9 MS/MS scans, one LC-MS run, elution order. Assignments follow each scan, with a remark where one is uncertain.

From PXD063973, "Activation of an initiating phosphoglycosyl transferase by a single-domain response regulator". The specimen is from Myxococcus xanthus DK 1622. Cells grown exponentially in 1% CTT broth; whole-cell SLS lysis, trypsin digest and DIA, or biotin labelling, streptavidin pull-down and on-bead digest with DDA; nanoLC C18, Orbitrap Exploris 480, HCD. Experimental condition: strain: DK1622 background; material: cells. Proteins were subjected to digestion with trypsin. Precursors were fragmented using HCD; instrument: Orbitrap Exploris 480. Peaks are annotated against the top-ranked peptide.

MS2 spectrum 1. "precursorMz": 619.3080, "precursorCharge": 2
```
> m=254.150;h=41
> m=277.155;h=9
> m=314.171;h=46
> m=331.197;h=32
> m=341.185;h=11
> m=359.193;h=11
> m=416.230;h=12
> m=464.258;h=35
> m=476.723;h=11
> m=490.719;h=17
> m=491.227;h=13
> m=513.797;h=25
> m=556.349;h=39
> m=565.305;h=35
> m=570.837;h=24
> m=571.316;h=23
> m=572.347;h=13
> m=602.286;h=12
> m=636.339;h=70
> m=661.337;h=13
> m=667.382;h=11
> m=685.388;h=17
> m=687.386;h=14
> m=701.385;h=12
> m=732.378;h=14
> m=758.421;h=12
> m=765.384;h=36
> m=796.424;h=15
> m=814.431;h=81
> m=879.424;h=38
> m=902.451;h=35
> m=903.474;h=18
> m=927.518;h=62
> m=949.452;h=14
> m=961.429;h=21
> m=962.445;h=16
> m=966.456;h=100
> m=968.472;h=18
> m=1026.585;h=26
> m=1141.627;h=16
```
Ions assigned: 254.150 = b3-H2O; 331.197 = a4; 341.185 = b4-H2O; 359.193 = b4; 464.258 = y4; 565.305 = y5; 602.286 = b6; 636.339 = y6; 701.385 = y7-CH4SO; 765.384 = y7; 879.424 = y8; 966.456 = y9
Peptide candidates:
1. ASISNEATGM[Oxidation]IK | confident, 99%
Chemical formula: C50H88N14O20S
Monoisotopic mass: 1236.6020 Da
Matched intensity: 40%
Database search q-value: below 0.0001
Protein: Dihydrolipoyl dehydrogenase (lpdA, Q1D4M9)
Position in protein: 386-397
Taxon: Myxococcus xanthus
Neutral mass: 1236.601 Da

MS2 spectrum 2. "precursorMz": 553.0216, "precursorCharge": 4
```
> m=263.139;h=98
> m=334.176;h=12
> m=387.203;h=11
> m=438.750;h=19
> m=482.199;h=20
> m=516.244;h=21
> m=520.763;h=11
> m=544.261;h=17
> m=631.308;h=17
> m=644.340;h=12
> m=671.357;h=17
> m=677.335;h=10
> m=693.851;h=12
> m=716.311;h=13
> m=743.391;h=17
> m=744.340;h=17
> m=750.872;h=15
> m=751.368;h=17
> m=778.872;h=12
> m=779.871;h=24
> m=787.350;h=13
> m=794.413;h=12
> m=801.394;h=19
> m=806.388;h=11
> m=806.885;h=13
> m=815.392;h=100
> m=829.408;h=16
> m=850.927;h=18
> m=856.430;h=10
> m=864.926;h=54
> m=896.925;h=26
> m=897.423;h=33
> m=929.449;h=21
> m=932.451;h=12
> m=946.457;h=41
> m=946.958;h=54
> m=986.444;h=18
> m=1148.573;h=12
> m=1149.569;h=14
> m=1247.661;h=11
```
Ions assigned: 263.139 = b2; 334.176 = b3; 387.203 = internal-PAAF; 516.244 = b10-H2O²⁺; 631.308 = b18³⁺; 815.392 = y8-H2O; 929.449 = y18-H2O²⁺; 946.457 = b18²⁺; 946.958 = b18²⁺+i
Peptide candidates:
1. VYAGDTHPHAAQKPAAFEVEA | tentative, 60%
Neutral mass: 2208.057 Da

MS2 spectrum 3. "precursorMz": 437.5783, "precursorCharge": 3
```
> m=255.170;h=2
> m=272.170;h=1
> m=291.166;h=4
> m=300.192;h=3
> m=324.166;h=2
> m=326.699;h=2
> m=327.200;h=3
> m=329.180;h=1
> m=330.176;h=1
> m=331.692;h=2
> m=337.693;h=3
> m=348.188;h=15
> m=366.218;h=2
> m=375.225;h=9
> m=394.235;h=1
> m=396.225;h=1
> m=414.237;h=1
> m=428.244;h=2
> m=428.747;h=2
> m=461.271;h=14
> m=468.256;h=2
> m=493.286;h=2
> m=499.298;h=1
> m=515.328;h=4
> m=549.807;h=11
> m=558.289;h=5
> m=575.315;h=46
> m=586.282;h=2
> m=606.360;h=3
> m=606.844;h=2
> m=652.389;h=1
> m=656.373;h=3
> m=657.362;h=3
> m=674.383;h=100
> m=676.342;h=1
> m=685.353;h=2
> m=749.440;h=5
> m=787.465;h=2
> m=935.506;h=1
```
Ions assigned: 326.699 = y6²⁺; 375.225 = y7²⁺; 468.256 = y9²⁺; 515.328 = y5; 652.389 = y6; 749.440 = y7; 935.506 = y9
Peptide candidates:
1. VLYGEPHGLVAR | fairly confident, 90%
Chemical formula: C60H95N17O16
Monoisotopic mass: 1309.7143 Da
Matched intensity: 9%
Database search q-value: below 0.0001
Protein: Methyltransferase, RsmB/NOP family (MXAN_2578, Q1D976)
Position in protein: 124-135
Taxon: Myxococcus xanthus
Neutral mass: 1309.713 Da

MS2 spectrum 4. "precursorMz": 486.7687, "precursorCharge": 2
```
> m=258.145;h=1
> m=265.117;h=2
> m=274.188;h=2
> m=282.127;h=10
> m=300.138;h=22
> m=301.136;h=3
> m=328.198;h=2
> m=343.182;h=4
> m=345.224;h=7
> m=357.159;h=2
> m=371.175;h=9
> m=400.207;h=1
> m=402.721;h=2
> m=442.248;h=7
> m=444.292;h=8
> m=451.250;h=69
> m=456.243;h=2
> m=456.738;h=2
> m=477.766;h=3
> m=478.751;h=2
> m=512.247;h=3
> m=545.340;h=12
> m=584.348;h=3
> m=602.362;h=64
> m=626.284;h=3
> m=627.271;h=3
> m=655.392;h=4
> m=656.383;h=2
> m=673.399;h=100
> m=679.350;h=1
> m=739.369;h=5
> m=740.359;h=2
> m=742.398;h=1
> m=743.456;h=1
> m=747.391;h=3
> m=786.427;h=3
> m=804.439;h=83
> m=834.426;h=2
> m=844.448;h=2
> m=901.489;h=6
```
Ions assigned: 258.145 = internal-GTV; 282.127 = b3-H2O; 300.138 = b3; 328.198 = y3-NH3; 343.182 = a4; 345.224 = y3; 357.159 = internal-PMAG; 371.175 = b4; 402.721 = y8²⁺; 442.248 = y9-H2O²⁺; 444.292 = y4; 451.250 = y9²⁺; 477.766 = precursor-H2O²⁺; 545.340 = y5; 584.348 = y6-H2O; 602.362 = y6; 655.392 = y7-H2O; 673.399 = y7; 786.427 = y8-H2O; 804.439 = y8; 901.489 = y9
Peptide candidates:
1. APMAGTVLGR | confident, 99%
Chemical formula: C41H73N13O12S
Monoisotopic mass: 971.5222 Da
Matched intensity: 91%
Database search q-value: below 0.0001
Protein: Cobalt-zinc-cadmium resistance protein (MXAN_7438, Q1CVN0)
Position in protein: 186-195
Taxon: Myxococcus xanthus
Neutral mass: 971.523 Da

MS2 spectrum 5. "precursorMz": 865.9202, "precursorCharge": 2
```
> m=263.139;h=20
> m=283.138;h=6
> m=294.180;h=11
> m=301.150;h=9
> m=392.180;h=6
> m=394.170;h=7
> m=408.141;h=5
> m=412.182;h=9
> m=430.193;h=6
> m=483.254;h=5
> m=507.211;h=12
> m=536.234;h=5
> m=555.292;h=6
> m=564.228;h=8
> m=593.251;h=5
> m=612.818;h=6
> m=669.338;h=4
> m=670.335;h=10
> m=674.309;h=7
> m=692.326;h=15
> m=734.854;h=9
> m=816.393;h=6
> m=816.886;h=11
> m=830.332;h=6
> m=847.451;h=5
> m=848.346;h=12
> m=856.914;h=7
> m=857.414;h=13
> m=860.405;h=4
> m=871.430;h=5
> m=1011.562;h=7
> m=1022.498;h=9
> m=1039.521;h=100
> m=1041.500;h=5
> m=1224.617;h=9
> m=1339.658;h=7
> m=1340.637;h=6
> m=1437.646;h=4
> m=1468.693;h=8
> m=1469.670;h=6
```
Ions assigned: 263.139 = b2; 294.180 = y2; 301.150 = internal-DGK; 392.180 = b3; 408.141 = internal-YED; 430.193 = internal-EDGK; 507.211 = b4; 536.234 = a5; 555.292 = y4; 564.228 = b5; 612.818 = y11²⁺; 669.338 = y5; 670.335 = y12²⁺; 674.309 = b6-H2O; 692.326 = b6; 734.854 = y13²⁺; 816.393 = y14²⁺; 856.914 = precursor-H2O²⁺; 857.414 = precursor-NH3²⁺; 860.405 = b8; 871.430 = y7; 1022.498 = y9-NH3; 1039.521 = y9; 1224.617 = y11; 1339.658 = y12; 1437.646 = b13; 1468.693 = y13
Peptide candidates:
1. VYEDGKPATTNNFFK | confident, 99%
Chemical formula: C79H115N19O25
Monoisotopic mass: 1729.8312 Da
Matched intensity: 77%
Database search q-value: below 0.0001
Protein: Dipeptidyl-peptidase (MXAN_3774, Q1D5W7)
Position in protein: 235-249
Taxon: Myxococcus xanthus
Neutral mass: 1729.826 Da

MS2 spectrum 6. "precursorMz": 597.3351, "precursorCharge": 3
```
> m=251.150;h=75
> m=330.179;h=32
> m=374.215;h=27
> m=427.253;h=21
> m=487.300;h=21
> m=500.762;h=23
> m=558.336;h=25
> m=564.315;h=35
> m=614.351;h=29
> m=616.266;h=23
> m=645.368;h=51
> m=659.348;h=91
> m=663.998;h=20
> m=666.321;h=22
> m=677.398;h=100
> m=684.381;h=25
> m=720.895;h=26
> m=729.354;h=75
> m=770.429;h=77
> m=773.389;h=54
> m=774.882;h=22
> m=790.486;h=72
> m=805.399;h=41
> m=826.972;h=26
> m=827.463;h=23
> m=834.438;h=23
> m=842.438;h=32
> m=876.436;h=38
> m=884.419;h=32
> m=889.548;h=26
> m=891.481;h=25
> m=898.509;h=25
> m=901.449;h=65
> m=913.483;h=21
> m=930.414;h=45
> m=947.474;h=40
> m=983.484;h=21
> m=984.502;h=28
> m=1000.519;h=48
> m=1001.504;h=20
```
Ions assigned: 251.150 = b2; 330.179 = y6²⁺; 427.253 = internal-IVVD; 500.762 = y9²⁺; 564.315 = b5; 659.348 = y6; 677.398 = b6; 720.895 = y13²⁺; 770.429 = y14²⁺; 773.389 = y7; 790.486 = b7; 826.972 = y15²⁺; 884.419 = y8-NH3; 889.548 = b8; 901.449 = y8; 983.484 = y9-NH3; 1000.519 = y9
Peptide candidates:
1. HIVVDLIVQNPSKDGR | confident, 99%
Chemical formula: C78H132N24O24
Monoisotopic mass: 1788.9846 Da
Matched intensity: 54%
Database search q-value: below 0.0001
Protein: Aspartokinase (MXAN_3466, Q1D6R0)
Position in protein: 287-302
Taxon: Myxococcus xanthus
Neutral mass: 1788.983 Da
Looks chimeric with: SREENLLAAC[Carbamidomethyl]SALAQR [z=3] - 374.215 = y3; 487.300 = y4; 558.336 = y5; 616.266 = b5; 645.368 = y6; 729.354 = b6; 805.399 = y7; 842.438 = b7; 876.436 = y8; 947.474 = y9

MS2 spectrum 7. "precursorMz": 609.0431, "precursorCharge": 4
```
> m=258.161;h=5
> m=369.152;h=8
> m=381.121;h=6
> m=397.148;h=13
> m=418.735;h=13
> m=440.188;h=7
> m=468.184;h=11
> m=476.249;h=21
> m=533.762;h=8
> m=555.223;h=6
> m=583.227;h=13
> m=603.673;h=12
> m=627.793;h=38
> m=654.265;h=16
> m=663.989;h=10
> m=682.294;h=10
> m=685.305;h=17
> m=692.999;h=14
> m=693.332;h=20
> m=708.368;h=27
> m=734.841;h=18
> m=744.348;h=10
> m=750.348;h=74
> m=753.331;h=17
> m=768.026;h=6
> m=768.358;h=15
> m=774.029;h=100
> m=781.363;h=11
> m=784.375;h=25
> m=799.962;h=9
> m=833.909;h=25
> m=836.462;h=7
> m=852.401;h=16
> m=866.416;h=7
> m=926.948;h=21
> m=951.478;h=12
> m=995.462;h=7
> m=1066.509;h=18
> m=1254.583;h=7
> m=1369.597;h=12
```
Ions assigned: 397.148 = internal-GDSH; 418.735 = y7²⁺; 476.249 = y8²⁺; 533.762 = y9²⁺; 627.793 = y11²⁺; 663.989 = y17³⁺; 685.305 = y12²⁺; 692.999 = y18³⁺; 693.332 = y18³⁺+i; 708.368 = y6; 734.841 = y13²⁺; 750.348 = y20³⁺; 774.029 = y21³⁺; 784.375 = y14²⁺; 833.909 = y15²⁺; 836.462 = y7; 866.416 = b8; 926.948 = y16²⁺; 1066.509 = y9; 1254.583 = y11; 1369.597 = y12
Peptide candidates:
1. IAGDSHWVVVDGMDDKGNYQVK | confident, 99%
Chemical formula: C106H161N29O35S
Monoisotopic mass: 2432.1431 Da
Matched intensity: 72%
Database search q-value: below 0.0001
Protein: Peptidase C39 domain-containing protein (MXAN_0115, Q1DG25)
Position in protein: 171-192
Taxon: Myxococcus xanthus
Neutral mass: 2432.143 Da

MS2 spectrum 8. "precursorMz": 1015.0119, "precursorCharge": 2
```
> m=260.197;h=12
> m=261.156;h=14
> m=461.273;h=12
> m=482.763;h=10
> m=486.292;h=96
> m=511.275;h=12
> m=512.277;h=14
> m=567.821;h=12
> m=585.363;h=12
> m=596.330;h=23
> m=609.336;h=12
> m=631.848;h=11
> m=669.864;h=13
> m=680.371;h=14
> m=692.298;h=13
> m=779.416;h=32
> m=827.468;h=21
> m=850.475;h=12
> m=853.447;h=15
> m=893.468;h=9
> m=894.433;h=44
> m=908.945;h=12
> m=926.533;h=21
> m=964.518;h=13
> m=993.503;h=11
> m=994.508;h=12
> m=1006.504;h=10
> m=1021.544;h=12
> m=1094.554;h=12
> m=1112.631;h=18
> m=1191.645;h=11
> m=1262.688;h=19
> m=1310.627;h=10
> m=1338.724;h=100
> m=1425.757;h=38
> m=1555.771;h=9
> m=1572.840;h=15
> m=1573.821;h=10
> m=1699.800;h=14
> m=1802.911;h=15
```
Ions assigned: 260.197 = y2; 486.292 = y4; 585.363 = y5; 669.864 = y12²⁺; 827.468 = y7; 926.533 = y8; 1006.504 = precursor-NH3²⁺; 1112.631 = y10; 1338.724 = y12; 1425.757 = y13; 1572.840 = y14
Peptide candidates:
1. NLNDFSPESVVNQVPELK | confident, 99%
Chemical formula: C89H141N23O31
Monoisotopic mass: 2028.0164 Da
Matched intensity: 46%
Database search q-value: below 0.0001
Protein: Type VI secretion system-associated protein (MXAN_4807, Q1D305)
Position in protein: 97-114
Taxon: Myxococcus xanthus
Neutral mass: 2028.009 Da

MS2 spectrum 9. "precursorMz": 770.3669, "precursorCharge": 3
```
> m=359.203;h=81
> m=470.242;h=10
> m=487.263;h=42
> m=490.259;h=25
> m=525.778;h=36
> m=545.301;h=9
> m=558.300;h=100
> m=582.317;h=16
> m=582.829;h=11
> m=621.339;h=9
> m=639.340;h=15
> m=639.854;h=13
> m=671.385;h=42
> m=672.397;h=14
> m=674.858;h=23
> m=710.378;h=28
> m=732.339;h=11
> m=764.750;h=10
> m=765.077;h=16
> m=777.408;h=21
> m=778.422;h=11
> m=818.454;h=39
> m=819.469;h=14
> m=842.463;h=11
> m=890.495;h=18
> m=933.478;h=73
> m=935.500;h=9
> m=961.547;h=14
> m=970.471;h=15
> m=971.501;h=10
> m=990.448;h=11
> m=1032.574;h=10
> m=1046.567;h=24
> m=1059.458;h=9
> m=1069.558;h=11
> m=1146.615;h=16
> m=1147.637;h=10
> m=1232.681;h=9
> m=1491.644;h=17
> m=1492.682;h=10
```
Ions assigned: 359.203 = y3; 487.263 = y4; 558.300 = y5; 671.385 = y6; 818.454 = y7; 933.478 = y8; 1046.567 = y9; 1491.644 = b14
Peptide candidates:
1. GALMEETGNSSWLDFLAQPSR | fairly confident, 90%
Chemical formula: C100H153N27O34S
Monoisotopic mass: 2308.0794 Da
Matched intensity: 48%
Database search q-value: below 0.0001
Protein: Sigma-54 dependent transcriptional regulator, Fis family (MXAN_4899, Q1D2R7)
Position in protein: 356-376
Taxon: Myxococcus xanthus
Neutral mass: 2308.079 Da